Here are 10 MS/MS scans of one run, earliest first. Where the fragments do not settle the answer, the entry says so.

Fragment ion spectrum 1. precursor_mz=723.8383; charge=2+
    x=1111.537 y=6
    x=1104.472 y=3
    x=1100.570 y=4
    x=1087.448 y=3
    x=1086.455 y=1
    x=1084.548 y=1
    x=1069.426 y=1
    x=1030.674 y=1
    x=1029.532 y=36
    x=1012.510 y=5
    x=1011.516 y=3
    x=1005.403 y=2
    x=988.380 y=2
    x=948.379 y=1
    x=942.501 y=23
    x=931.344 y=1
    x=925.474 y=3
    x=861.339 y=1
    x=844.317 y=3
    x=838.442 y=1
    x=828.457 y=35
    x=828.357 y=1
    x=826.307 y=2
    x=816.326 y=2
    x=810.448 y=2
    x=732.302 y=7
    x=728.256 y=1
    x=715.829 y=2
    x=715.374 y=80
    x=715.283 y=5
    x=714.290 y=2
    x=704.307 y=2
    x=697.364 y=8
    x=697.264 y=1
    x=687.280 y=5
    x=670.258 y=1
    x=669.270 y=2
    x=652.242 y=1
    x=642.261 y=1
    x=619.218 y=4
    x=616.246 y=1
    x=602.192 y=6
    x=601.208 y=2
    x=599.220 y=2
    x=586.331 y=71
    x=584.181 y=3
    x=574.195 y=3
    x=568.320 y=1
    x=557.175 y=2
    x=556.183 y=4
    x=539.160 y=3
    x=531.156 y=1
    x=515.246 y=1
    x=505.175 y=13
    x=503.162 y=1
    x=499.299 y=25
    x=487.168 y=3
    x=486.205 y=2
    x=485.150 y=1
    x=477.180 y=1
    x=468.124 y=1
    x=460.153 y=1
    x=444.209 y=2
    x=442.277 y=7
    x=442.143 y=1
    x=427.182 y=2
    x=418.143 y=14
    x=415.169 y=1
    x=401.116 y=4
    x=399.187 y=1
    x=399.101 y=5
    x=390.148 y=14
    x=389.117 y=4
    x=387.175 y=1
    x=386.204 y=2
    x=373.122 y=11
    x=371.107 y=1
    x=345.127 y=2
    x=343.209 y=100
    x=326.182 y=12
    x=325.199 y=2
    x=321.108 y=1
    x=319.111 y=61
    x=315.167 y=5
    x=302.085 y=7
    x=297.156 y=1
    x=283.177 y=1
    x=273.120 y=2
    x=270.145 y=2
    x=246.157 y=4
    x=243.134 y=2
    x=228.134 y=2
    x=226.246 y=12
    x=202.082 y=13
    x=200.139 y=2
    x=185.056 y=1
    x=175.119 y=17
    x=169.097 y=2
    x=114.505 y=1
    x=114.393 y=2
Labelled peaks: y1 +R at 175.119; y2 +A at 246.157; b2 +KA at 200.139; b4 +ED at 444.209; y5-NH3 at 715.283; b4-NH3 at 427.182
Candidates:
#1 KAEDTAVYYC(+57.02)AR (very low, 35%)

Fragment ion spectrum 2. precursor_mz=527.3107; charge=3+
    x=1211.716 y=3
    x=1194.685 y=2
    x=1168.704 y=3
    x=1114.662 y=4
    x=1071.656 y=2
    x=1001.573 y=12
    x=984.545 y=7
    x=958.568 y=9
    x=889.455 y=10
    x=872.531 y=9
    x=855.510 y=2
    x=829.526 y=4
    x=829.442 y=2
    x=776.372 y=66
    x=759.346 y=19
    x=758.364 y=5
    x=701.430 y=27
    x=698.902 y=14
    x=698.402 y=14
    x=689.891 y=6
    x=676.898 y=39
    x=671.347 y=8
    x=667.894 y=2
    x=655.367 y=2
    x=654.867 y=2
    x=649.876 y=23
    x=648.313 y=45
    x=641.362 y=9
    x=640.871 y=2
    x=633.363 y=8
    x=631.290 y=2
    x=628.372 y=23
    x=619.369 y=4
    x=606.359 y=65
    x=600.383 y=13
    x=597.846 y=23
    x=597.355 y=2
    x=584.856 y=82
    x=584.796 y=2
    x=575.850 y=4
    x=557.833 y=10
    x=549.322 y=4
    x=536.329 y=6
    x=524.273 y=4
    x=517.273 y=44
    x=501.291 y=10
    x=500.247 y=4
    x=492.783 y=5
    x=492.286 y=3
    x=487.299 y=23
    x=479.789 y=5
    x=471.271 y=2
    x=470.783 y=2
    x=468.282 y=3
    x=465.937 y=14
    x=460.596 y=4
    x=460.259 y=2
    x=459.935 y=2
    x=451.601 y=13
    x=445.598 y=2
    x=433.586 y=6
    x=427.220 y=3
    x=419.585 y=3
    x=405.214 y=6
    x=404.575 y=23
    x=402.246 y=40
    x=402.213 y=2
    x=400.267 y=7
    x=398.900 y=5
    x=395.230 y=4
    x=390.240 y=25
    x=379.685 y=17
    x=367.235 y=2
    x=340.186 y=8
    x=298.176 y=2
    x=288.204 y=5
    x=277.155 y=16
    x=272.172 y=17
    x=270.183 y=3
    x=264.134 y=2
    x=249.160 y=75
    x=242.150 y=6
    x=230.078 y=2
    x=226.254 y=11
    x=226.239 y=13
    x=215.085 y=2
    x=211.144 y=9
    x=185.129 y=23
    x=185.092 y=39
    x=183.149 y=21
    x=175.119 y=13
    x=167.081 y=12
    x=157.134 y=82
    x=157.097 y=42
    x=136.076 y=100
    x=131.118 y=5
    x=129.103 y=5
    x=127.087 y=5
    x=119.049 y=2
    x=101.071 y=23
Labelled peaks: y1 +R at 175.119; y2 +P at 272.172; y3 +K at 400.267; y4 +S at 487.299; y5 +I at 600.383; y6 +T at 701.430; y7 +K(+43.01) at 872.531; y8 +E at 1001.573; y8²⁺ at 501.291; y9 +I at 1114.662; y9²⁺ at 557.833; y10 +P at 1211.716; y10²⁺ at 606.359; y11²⁺ +S at 649.876; y11³⁺ at 433.586; y12²⁺ +P at 698.402; y12³⁺ at 465.937; b2 +AL at 185.129; y7-NH3 at 855.510; y8-NH3 at 984.545; y8-H2O²⁺ at 492.286; y9-NH3²⁺ at 549.322; y10-NH3 at 1194.685; y10-H2O²⁺ at 597.355; y10-NH3²⁺ at 597.846; y11-H2O²⁺ at 640.871; y11-NH3²⁺ at 641.362; y12-NH3²⁺ at 689.891; a2 at 157.134; int LPS at 298.176; int PIE at 340.186; int LPSP at 395.230; int SPIE at 427.220; int PSPIE at 524.273; y12²⁺ 13C at 698.902
Candidates:
#1 ALPSPIEK(+43.01)TISKPR (high, 90%)

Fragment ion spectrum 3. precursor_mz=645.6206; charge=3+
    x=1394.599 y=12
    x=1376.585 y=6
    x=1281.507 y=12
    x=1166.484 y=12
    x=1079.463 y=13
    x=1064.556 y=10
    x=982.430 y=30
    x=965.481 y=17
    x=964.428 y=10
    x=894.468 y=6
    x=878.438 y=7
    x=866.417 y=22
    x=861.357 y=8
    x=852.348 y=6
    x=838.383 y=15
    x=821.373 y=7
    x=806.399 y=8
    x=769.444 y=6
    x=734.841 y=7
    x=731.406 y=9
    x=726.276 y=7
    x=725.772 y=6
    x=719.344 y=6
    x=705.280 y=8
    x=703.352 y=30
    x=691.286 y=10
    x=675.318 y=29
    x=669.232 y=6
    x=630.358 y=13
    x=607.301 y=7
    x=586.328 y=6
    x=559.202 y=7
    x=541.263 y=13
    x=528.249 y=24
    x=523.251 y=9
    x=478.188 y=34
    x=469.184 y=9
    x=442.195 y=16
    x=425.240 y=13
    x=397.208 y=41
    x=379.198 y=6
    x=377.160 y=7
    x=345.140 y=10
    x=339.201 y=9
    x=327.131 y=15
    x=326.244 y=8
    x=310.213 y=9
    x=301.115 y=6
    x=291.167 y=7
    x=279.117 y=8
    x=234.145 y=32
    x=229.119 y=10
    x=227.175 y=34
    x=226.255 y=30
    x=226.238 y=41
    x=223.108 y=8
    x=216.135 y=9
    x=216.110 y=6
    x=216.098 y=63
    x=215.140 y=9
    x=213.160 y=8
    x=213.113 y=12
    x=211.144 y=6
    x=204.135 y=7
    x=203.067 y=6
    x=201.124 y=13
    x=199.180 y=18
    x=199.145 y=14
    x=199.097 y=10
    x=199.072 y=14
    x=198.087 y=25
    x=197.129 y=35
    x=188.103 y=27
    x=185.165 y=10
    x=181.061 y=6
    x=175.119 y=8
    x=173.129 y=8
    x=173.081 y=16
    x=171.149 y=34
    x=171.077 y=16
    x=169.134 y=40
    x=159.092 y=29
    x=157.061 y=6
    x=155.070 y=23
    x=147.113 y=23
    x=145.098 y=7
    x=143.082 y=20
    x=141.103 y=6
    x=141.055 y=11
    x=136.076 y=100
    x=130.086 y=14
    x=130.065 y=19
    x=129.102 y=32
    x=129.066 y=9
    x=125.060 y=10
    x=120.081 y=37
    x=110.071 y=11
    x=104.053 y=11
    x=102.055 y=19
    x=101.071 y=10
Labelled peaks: y1 +K at 147.113; y2 +S at 234.145; y3 +Y at 397.208; y4 +M at 528.249; y5 +F at 675.318; y6 +Y at 838.383; y8 +GS at 982.430; y10 +SD(-18.01) at 1166.484; y11 +D at 1281.507; y12 +L at 1394.599; b2 +NT at 216.098; b3 +E at 345.140; b4 +P at 442.195; b5 +V at 541.263; y1-H2O at 129.102; y1-NH3 at 130.086; y2-H2O at 216.135; y3-H2O at 379.198; y8-H2O at 964.428; y12-H2O at 1376.585; b2-H2O at 198.087; b2-NH3 at 199.072; b3-H2O at 327.131; b5-H2O at 523.251; a2 at 188.103; int PVL at 310.213; int PVLD at 425.240; imm(E) at 102.055; imm(M) at 104.053; imm(F) at 120.081; imm(Y) at 136.076
Candidates:
#1 NTEPVLDSD(-18.01)GSYFMYSK (low, 45%)
#2 NTEPVLDS(-18.01)DGSYFMYSK (very low, 30%)
#3 NTEPVLD(-18.01)SDGSYFMYSK (very low, 5%)
#4 NTEPVLDSDGS(-18.01)YFMYSK (very low, 5%)
The peaks do not settle the modification site.

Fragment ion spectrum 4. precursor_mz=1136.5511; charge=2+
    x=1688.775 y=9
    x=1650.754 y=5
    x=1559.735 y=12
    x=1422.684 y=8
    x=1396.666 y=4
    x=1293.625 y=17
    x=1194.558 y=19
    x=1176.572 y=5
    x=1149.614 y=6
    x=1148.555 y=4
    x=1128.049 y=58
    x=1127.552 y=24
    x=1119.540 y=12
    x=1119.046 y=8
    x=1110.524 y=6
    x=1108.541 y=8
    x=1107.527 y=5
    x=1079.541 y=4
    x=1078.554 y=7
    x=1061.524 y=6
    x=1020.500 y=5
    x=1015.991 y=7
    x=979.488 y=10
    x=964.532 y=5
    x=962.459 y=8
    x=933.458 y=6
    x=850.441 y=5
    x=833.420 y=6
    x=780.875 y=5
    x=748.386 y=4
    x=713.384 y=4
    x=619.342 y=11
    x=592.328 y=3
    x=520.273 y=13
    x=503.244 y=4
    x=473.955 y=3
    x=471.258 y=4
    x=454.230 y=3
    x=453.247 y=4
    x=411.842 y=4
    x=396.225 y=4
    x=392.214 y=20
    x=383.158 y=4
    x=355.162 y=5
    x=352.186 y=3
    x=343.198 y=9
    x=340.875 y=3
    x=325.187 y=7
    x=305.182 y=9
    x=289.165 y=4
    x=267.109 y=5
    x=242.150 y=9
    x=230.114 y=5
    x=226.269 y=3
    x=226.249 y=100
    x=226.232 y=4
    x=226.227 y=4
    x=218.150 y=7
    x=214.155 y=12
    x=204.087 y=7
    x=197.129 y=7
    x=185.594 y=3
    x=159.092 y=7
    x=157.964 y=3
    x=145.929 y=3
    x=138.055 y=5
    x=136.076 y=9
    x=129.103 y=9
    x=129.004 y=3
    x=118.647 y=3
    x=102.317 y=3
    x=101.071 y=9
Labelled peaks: y2 +AK at 218.150; y3 +S at 305.182; y4 +S at 392.214; y5 +Q at 520.273; y6 +V at 619.342; y7 +E at 748.386; y9 +GQ at 933.458; y10 +S at 1020.500; y11 +S at 1107.527; y12 +S at 1194.558; y13 +V at 1293.625; y14 +E at 1422.684; y15 +H at 1559.735; y16 +E at 1688.775; y19²⁺ +TQI at 1015.991; b2 +QI at 242.150; b3 +T at 343.198; b4 +Q at 471.258; b6 +IE at 713.384; b7 +H at 850.441; b8 +E at 979.488; b9 +V at 1078.554; b13 at 1396.666; y1-H2O at 129.103; y5-NH3 at 503.244; b3-H2O at 325.187; b4-H2O at 453.247; b4-NH3 at 454.230; b7-NH3 at 833.420; b8-NH3 at 962.459; b9-NH3 at 1061.524; b10-NH3 at 1148.555; a1 at 101.071; a2 at 214.155; precursor-H2O²⁺ at 1127.552; precursor-NH3²⁺ at 1128.049; int TQ at 230.114; int EH at 267.109
Candidates:
#1 QITQIEHEVSSSGQEVQSSAK (high, 90%)

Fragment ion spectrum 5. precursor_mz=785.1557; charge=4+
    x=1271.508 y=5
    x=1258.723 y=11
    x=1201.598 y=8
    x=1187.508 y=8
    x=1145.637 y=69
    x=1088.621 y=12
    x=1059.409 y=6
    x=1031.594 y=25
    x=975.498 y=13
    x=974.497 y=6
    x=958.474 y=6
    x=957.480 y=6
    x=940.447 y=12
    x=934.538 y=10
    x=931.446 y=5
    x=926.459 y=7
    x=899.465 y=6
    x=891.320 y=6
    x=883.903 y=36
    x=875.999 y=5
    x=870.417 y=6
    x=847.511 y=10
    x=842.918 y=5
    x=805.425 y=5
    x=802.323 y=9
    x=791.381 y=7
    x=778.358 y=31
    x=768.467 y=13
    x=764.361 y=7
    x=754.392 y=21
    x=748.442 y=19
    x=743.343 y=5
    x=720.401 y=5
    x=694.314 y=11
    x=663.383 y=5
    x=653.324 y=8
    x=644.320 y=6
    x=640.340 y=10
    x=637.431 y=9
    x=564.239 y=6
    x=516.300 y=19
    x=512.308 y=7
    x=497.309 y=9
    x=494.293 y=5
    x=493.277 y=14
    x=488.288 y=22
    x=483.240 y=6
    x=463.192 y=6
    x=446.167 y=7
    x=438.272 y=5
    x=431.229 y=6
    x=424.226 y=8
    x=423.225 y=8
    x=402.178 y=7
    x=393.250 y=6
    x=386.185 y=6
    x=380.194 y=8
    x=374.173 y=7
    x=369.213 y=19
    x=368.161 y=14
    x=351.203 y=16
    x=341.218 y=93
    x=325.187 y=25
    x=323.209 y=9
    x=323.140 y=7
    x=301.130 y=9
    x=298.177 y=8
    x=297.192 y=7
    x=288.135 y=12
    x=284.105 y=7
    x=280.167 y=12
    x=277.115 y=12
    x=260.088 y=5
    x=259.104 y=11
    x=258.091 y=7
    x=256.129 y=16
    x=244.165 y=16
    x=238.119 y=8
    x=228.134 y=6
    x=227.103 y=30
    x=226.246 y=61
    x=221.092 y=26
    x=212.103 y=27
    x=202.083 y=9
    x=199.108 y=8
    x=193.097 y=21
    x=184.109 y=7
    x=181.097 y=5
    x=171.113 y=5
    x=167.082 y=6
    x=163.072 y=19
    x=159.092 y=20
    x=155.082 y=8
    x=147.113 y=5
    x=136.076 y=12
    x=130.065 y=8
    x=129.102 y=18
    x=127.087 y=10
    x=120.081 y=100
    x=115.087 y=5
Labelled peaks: y1 +K at 147.113; y2 +P at 244.165; y3 +P at 341.218; y3²⁺ at 171.113; y4 +F at 488.288; y6 +FI at 748.442; y7 +V at 847.511; y8 +S at 934.538; y9 +P at 1031.594; y9²⁺ at 516.300; y10 +G at 1088.621; y11 +G at 1145.637; y12 +L at 1258.723; y17²⁺ at 875.999; b2 +GP at 155.082; b3 +T at 256.129; b4 +I at 369.213; b5 +K at 497.309; b7 +PC(+57.02) at 754.392; b12²⁺ at 694.314; b14²⁺ +PA at 778.358; b16²⁺ +PN at 883.903; b17²⁺ +L at 940.447; y1-H2O at 129.102; y3-H2O at 323.209; b3-H2O at 238.119; b4-H2O at 351.203; b17-H2O²⁺ at 931.446; a2 at 127.087; a3 at 228.134; int PT-H2O at 181.097; int PN-CO at 184.109; int PT at 199.108; int PN at 212.103; int PC(+57.02) at 258.091; int PNL at 325.187; int PAPN at 380.194; int KPC(+57.02) at 386.185; int PSVF at 431.229; int PNLL at 438.272; int KPC(+57.02)P at 483.240; int PAPNL at 493.277; imm(F) at 120.081
Candidates:
#1 GPTIKPC(+57.02)PPC(+57.02)KC(+47.98)PAPNLLGGPSVFIFPPK (high, 85%)

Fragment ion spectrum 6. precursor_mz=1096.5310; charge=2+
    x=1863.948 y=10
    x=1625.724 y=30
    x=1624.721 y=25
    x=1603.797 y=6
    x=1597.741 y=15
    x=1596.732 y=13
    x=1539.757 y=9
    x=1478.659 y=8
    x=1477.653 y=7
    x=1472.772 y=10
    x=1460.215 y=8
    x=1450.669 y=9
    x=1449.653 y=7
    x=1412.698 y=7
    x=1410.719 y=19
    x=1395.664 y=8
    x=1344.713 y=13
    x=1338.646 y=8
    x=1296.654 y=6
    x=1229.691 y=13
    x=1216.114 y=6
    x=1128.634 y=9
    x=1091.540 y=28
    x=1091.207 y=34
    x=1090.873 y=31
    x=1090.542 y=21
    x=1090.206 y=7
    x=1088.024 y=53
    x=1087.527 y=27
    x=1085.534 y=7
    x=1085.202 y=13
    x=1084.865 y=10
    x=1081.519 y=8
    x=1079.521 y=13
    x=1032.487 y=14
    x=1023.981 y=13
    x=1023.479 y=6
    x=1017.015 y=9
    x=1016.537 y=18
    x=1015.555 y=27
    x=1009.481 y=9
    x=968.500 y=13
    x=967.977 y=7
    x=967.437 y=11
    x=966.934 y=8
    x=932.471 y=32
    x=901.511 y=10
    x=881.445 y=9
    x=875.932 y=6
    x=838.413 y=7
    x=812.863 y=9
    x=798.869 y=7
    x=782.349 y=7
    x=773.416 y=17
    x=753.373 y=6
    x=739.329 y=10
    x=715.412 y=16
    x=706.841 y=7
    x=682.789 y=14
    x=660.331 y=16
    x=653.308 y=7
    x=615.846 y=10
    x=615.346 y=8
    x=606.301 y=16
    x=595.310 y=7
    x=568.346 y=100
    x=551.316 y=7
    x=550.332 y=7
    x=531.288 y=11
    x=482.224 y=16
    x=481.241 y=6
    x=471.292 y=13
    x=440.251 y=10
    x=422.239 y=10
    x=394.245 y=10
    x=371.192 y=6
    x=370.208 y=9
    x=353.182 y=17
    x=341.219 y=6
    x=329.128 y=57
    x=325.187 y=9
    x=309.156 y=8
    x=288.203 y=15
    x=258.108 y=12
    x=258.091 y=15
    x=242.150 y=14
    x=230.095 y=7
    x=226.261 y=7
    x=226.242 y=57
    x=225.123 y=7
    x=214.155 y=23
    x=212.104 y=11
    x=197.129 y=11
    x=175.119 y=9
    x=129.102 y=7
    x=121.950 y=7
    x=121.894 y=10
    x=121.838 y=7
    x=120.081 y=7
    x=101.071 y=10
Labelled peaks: none
Candidates: unassigned

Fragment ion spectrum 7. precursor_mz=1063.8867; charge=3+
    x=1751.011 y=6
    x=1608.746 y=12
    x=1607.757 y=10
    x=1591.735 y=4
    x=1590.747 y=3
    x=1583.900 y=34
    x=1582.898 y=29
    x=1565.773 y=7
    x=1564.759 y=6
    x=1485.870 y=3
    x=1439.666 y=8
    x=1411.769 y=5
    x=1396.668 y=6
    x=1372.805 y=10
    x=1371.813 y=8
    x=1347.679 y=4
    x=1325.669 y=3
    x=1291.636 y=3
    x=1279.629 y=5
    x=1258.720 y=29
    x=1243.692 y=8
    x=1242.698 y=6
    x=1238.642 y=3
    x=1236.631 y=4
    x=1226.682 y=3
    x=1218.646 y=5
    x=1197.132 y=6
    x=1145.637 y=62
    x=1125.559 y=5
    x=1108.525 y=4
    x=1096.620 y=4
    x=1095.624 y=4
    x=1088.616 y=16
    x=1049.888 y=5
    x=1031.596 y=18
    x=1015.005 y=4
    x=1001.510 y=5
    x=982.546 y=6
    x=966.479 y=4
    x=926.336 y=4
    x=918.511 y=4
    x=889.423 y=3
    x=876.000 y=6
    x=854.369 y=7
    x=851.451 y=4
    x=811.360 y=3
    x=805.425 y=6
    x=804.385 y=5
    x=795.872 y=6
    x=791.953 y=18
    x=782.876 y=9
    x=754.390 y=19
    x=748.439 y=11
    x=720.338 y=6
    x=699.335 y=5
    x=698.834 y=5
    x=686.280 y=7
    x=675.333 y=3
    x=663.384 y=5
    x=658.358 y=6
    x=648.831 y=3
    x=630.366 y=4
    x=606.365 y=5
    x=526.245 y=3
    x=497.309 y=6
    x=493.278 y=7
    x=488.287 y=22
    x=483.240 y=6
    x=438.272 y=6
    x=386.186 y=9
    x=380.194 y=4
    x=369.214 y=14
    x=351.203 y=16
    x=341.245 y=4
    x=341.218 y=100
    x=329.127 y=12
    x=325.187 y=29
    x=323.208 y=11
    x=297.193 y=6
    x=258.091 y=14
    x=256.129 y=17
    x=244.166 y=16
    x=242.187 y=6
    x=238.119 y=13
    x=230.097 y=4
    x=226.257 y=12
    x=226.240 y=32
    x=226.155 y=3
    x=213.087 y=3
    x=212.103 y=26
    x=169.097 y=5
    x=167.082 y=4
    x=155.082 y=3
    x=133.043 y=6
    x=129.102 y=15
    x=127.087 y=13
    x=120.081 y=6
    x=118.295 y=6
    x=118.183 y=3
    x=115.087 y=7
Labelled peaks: y2 +PK at 244.166; y3 +P at 341.218; y4 +F at 488.287; y6 +FI at 748.439; y9 +PSV at 1031.596; y10 +G at 1088.616; y11 +G at 1145.637; y12 +L at 1258.720; y13 +L at 1371.813; y15 +PN at 1582.898; y15²⁺ at 791.953; y17 +PA at 1751.011; y17²⁺ at 876.000; y22²⁺ at 1218.646; b2 +GP at 155.082; b3 +T at 256.129; b4 +I at 369.214; b5 +K at 497.309; b7 +PC(+57.02) at 754.390; b8 +P at 851.451; b10 +PC(+57.02) at 1108.525; b11 +K(+43.01) at 1279.629; b12 +C(+57.02) at 1439.666; b12²⁺ at 720.338; b14 +PA at 1607.757; b14²⁺ at 804.385; b17²⁺ +PNL at 966.479; y1-H2O at 129.102; y2-H2O at 226.155; y3-H2O at 323.208; b3-H2O at 238.119; b4-H2O at 351.203; b14-NH3²⁺ at 795.872; a2 at 127.087; int PA at 169.097; int PN at 212.103; int PC(+57.02)-CO at 230.097; int IK at 242.187; int PC(+57.02) at 258.091; int PNL at 325.187; int C(+57.02)PA at 329.127; int PAPN at 380.194; int KPC(+57.02) at 386.186; int PNLL at 438.272; int KPC(+57.02)P at 483.240; int PAPNL at 493.278; int PPC(+57.02)K(+43.01) at 526.245; int PAPNLL at 606.365; int PPC(+57.02)K(+43.01)C(+57.02) at 686.280; imm(F) at 120.081; imm(C(cam)) at 133.043; y13 13C at 1372.805; y15 13C at 1583.900
Candidates:
#1 GPTIKPC(+57.02)PPC(+57.02)K(+43.01)C(+57.02)PAPNLLGGPSVFIFPPK (high, 90%)

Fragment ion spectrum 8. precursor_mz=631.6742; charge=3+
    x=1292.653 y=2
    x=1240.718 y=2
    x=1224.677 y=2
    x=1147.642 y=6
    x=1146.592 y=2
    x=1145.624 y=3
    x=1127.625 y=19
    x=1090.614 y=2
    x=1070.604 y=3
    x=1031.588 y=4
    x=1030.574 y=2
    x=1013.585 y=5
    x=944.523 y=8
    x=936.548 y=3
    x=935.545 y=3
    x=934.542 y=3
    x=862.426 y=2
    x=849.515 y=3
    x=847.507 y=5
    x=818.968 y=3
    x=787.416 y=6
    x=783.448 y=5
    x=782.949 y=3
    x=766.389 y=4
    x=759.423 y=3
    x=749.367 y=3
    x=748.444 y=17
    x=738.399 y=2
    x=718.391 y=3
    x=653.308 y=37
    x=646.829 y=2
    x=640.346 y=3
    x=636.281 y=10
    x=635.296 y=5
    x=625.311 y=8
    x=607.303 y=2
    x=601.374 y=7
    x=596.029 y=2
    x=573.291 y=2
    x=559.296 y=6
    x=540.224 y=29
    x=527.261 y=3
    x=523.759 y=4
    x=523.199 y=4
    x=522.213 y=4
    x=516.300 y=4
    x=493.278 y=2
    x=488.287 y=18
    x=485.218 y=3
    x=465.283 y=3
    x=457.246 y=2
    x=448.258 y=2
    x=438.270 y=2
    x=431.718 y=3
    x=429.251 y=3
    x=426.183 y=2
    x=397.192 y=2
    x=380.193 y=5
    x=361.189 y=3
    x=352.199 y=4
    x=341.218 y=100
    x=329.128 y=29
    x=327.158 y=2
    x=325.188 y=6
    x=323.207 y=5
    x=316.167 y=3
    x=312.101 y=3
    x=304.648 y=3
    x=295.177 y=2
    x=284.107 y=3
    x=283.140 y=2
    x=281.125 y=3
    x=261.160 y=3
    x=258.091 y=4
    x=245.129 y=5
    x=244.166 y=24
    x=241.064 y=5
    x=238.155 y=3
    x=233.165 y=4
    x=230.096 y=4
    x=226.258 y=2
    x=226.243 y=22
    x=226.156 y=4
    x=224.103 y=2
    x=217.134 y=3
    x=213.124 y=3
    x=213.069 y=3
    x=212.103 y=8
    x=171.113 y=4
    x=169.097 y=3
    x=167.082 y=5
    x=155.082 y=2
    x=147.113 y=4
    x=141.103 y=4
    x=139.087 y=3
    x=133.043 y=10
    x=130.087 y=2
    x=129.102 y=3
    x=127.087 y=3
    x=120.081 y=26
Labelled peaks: none
Candidates: unknown

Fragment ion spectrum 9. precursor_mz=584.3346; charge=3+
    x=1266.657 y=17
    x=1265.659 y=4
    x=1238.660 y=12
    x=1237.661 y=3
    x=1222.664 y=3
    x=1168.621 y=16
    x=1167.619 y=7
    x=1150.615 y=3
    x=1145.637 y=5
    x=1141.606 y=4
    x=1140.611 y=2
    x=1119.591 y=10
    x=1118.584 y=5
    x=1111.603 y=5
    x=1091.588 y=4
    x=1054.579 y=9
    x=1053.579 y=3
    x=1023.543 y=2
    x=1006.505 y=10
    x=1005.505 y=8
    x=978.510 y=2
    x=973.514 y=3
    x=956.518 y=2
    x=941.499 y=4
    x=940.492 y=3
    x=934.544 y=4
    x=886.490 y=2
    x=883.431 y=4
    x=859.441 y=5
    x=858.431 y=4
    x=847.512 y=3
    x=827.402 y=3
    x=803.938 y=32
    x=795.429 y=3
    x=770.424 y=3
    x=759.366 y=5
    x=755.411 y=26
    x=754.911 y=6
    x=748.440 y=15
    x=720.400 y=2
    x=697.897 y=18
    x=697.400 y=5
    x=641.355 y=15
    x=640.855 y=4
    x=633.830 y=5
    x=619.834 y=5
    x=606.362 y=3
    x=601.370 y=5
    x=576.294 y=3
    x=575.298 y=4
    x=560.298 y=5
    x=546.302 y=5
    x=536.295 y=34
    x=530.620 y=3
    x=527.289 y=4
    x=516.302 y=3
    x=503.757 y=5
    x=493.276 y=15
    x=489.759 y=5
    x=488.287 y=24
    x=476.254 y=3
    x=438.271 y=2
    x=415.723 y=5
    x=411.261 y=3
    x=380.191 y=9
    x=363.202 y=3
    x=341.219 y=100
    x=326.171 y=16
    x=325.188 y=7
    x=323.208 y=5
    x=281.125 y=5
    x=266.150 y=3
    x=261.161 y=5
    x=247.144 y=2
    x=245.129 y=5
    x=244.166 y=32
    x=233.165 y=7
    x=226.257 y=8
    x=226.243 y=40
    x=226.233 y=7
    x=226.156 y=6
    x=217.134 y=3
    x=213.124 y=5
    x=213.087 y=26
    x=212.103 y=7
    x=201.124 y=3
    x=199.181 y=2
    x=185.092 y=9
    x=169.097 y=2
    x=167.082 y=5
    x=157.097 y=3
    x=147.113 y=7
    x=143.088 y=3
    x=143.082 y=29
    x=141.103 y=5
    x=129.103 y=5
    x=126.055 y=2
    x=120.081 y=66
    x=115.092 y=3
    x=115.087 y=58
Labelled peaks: y1 +K at 147.113; y2 +P at 244.166; y3 +P at 341.219; y4 +F at 488.287; y5 +I at 601.370; y6 +F at 748.440; y7 +V at 847.512; y8 +S at 934.544; y9²⁺ +P at 516.302; y11 +GG at 1145.637; b2 +PA at 169.097; b3 +P at 266.150; b4 +N at 380.191; b5 +L at 493.276; b6 +L at 606.362; b8 +GG at 720.400; b12 at 1150.615; y1-H2O at 129.103; y2-H2O at 226.156; y3-H2O at 323.208; y10-NH3²⁺ at 536.295; b5-NH3 at 476.254; a2 at 141.103; int GGP at 212.103; int PNL at 325.188; int PNLL at 438.271; imm(F) at 120.081
Candidates:
#1 PAPNLLGGPSVFIFPPK (very high, 99%)

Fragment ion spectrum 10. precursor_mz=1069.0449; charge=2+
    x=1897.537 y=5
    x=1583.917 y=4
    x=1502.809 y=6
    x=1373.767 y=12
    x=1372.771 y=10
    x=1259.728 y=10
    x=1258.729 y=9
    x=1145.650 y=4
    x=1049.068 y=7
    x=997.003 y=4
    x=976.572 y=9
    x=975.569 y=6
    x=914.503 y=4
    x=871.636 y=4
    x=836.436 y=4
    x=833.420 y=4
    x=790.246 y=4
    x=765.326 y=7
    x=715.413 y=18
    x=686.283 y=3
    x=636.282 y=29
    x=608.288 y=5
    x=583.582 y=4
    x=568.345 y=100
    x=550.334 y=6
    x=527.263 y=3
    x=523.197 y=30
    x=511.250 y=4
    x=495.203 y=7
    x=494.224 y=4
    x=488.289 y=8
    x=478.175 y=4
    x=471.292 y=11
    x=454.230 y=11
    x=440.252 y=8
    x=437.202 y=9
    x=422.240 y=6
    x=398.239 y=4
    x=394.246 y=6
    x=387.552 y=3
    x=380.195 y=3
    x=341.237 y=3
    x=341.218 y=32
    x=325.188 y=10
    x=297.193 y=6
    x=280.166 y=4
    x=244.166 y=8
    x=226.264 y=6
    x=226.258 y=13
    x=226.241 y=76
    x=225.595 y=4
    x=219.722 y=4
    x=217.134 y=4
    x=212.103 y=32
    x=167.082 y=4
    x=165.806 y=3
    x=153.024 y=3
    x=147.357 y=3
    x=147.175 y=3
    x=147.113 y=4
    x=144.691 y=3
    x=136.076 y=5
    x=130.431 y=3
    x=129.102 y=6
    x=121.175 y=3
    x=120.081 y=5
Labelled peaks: y1 +K at 147.113; y4 +PNI at 471.292; y5 +P at 568.345; y6 +F at 715.413; y8 +FI at 975.569; y11 +PSV at 1258.729; y13 +GG at 1372.771; b5 at 523.197; b6 +L at 636.282; b7 +E at 765.326; y1-H2O at 129.102; a5 at 495.203; a6 at 608.288; int GGP at 212.103; int PNI at 325.188; int PPNI at 422.240; int PN(-17.03)LE at 437.202; int PN(-17.03)LEG at 494.224; imm(F) at 120.081; y11 13C at 1259.728; y13 13C at 1373.767
Candidates:
#1 C(+57.02)PAPN(-17.03)LEGGPSVFIFPPNIK (very low, 35%)

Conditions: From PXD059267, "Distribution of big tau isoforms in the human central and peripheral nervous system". Organism(s): Homo sapiens. The sample: material: spinal cord. Protein cleavage by trypsin. The peptide ions were fragmented by HCD; the mass spectrometer was Orbitrap Exploris 480.